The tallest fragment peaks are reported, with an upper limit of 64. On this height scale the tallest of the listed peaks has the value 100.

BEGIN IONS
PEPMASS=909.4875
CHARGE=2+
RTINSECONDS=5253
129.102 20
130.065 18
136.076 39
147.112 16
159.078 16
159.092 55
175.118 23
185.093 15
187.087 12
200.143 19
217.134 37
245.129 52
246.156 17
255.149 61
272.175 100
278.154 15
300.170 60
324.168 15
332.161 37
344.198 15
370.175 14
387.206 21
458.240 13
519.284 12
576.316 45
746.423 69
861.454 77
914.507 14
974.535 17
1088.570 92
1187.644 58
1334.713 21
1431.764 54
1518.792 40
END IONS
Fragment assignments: 147.112 is y1 +K; 278.154 is y2 +M; 576.316 is y5 +GLQ; 746.423 is y7 +GL; 861.454 is y8 +D; 974.535 is y9 +I; 1088.570 is y10 +N; 1187.644 is y11 +V; 1334.713 is y12 +F; 1431.764 is y13 +P; 1518.792 is y14 +S; 300.170 is b2 +WL; 387.206 is b3 +S; 129.102 is y1-18; 272.175 is a2; 185.093 is internal SP; 217.134 is internal PF-28; 245.129 is internal PF; 332.161 is internal SPF; 344.198 is internal PFV; 458.240 is internal PFVN; 159.092 is immonium W
Matches: {"WLSPFVNIDGLGLQMK": "secure, 99%"}
Modifications: none
Molecular formula: C85H132N20O22S
Theoretical neutral mass: 1816.9546 Da
Error: +3.2 ppm
Explained intensity: 78%
Taxon: Dreissena polymorpha

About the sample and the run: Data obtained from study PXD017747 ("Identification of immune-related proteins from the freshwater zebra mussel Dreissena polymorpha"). Origin (species): Dreissena polymorpha. The proteins were cleaved with trypsin. Instrument | Q Exactive HF.